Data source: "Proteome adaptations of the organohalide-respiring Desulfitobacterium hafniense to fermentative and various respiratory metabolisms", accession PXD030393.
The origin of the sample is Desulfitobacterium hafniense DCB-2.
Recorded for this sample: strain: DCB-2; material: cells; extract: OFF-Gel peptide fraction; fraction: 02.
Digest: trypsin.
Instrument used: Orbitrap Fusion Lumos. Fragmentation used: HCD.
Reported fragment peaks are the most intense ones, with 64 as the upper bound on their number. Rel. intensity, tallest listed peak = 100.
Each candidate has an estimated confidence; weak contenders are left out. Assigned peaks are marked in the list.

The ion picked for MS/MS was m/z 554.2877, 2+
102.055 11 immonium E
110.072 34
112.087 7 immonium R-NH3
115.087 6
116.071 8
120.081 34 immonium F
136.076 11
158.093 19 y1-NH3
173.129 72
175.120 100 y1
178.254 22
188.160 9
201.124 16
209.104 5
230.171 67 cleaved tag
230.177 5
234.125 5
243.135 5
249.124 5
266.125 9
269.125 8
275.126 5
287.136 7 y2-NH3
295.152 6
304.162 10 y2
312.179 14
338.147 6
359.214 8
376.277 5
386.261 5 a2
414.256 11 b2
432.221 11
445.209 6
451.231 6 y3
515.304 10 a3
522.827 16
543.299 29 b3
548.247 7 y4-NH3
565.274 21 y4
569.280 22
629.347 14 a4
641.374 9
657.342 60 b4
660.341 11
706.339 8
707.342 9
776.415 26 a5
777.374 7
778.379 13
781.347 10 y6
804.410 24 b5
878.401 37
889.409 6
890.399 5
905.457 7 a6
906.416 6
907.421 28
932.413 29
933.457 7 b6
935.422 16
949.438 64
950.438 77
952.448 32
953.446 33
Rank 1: [TMT6plex]-PSENFER
Estimated confidence: near certain
Runners-up: -
Modifications: a TMT 6/10/11-plex tag on the N-terminus | Monoisotopic mass: 1106.5559 Da | Precursor mass error: +4.4 ppm | Intensity explained: 41% | Protein match: Glycosyl transferase group 1 (Dhaf_4176, B8FTU2) | Position in protein: 325-331 | Observed mass: 1106.561 Da | Residues whose order the peaks leave open: none